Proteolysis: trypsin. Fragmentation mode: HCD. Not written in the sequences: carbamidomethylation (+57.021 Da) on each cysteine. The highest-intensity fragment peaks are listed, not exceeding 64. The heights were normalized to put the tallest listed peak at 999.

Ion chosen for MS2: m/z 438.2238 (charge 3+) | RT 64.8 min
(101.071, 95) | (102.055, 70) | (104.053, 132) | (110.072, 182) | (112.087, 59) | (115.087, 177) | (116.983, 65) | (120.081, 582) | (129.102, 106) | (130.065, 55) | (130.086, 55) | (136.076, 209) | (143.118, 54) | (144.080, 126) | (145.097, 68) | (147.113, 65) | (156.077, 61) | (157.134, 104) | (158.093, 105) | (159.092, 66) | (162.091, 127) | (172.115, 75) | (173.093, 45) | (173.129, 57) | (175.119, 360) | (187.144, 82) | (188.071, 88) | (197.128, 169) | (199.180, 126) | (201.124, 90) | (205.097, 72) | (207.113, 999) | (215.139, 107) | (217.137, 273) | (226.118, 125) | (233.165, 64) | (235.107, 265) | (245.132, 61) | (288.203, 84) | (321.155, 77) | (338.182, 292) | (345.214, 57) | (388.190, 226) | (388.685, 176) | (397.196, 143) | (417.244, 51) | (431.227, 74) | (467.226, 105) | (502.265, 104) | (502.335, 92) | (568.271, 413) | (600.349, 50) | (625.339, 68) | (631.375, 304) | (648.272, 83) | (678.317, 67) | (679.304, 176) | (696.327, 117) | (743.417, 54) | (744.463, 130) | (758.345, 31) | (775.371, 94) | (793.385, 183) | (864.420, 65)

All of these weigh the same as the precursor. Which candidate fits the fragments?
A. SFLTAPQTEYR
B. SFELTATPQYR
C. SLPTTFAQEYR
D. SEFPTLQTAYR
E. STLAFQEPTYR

A. For the b and y ions, the match counts are 9 for A, 3 for B, 4 for C, 2 for D and 4 for E.

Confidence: 99%
Fragment matches: 207.113 -> a2, 120.081 -> imm. F, 568.271 -> y4, 175.119 -> y1, 338.182 -> y2, 235.107 -> b2, 388.190 -> y6-H2O++, 136.076 -> imm. Y, 793.385 -> y6, 388.685 -> y6-NH3++, 679.304 -> y5-NH3, 197.128 -> internal LT-H2O, 397.196 -> y6++, 226.118 -> internal PQ, 696.327 -> y5, 215.139 -> internal LT, 467.226 -> y3, 158.093 -> y1-NH3, 502.265 -> b5-H2O, 101.071 -> imm. Q, 775.371 -> y6-H2O, 187.144 -> internal LT-CO, 321.155 -> y2-NH3, 431.227 -> b4-H2O, 102.055 -> imm. E, 145.097 -> internal TA-CO, 678.317 -> y5-H2O, 864.420 -> y7, 112.087 -> imm. R-NH3, 173.093 -> internal TA